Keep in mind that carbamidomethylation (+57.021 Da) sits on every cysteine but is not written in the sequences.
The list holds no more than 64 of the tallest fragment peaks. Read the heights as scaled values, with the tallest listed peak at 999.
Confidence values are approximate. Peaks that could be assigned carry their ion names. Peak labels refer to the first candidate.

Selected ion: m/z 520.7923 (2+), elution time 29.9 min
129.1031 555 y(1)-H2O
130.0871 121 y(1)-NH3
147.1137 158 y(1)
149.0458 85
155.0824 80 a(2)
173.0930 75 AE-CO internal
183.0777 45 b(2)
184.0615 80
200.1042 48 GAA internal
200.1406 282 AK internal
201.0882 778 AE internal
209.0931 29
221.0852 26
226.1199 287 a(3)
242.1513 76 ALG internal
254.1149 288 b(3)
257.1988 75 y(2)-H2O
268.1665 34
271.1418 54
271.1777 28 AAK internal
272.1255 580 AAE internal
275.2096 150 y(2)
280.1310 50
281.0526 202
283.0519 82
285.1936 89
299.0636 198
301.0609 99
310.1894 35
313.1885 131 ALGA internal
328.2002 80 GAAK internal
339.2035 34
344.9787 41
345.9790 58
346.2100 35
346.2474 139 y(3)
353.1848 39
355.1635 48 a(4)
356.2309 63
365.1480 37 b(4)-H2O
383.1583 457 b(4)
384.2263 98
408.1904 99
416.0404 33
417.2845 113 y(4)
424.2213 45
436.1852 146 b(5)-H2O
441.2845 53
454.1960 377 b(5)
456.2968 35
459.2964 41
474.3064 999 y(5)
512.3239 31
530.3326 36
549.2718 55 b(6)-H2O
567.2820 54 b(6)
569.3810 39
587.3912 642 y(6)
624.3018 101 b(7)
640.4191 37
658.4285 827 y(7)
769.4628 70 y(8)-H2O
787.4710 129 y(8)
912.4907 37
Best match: [Gln->pyro-Glu]-QAAEALGAAKK (prob. 99%)
PTMs: cyclisation to pyroglutamate on the N-terminus
Elemental formula: C45H77N13O15
Monoisotopic mass: 1039.5662 Da
Species: Homo sapiens
Order not shown by the fragments: Q1-A2

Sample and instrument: The sample derives from Homo sapiens. Proteins were digested with trypsin. Which fragmentation method? HCD.